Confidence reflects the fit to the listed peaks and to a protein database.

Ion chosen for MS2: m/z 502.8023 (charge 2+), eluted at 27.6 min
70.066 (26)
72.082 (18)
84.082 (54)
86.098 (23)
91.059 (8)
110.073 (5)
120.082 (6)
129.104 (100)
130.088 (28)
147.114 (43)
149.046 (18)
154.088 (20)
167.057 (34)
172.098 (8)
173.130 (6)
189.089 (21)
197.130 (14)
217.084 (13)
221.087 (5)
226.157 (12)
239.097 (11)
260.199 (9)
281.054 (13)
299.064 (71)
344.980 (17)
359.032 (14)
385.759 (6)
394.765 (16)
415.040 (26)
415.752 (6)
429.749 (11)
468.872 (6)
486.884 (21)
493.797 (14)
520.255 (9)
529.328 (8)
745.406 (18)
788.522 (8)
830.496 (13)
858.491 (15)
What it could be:
1. SEFRPKIK, probability 0.99
Modified residues: none
Molecular formula: C46H77N13O12
Matched intensity: 56%
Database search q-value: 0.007
Observed mass: 1003.590 Da
Order not fixed by the main ion series: S1-E2, F3-R4, P5-K6
Peaks accounted for: 147.114 y1+; 260.199 y2+; 788.522 y6+; 394.765 y6++; 217.084 b2+; 520.255 b4+; 745.406 b6+; 858.491 b7+; 429.749 b7++; 129.104 y1-H2O+; 130.088 y1-NH3+; 189.089 a2+; 830.496 a7+; 493.797 parent-H2O++; 529.328 int FRPK; 70.066 P immonium; 84.082 K-NH3 immonium; 86.098 L/I immonium; 120.082 F immonium

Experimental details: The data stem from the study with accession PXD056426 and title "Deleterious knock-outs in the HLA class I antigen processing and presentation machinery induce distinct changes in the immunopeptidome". The specimen is from Homo sapiens. The study examines how knocking out single genes of the HLA class I antigen processing and presentation machinery (B2M, TAP1, TAP2, TAPBP, IRF2, PDIA3, ERAP1, GANAB, SPPL3, CANX, CALR) in isogenic HAP1 cells changes the presented immunopeptidome compared with wild type cells. Three biological replicates per clone were immunoprecipitated for HLA-I peptides and measured by DDA and DIA, alongside shotgun proteomics. Conditions of this sample: strain: HAP1; material: cultured cells; extract: HLA class I immunopeptides (W6/32 immunoprecipitation). Note that the peptides were measured with no protease digestion. Peptides were fragmented with HCD and the spectra were recorded on Q Exactive HF.